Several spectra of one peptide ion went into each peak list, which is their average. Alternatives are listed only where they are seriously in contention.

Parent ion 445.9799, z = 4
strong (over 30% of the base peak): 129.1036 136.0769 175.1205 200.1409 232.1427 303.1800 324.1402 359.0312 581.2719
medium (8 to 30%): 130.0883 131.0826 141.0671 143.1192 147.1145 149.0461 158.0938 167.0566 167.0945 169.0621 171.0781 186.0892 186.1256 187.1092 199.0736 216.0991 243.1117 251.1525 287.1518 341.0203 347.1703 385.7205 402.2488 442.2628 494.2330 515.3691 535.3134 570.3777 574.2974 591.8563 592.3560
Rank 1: FRPGTDEGDYQVKLR (0.60)
Fragment assignments: 136.0769 = immonium Y | 158.0938 = y1-NH3 | 175.1205 = y1 | 200.1409 = y3-NH3^2 | 287.1518 = b2-NH3 | 515.3691 = y4

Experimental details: Source species: Escherichia coli. Fragmentation by HCD.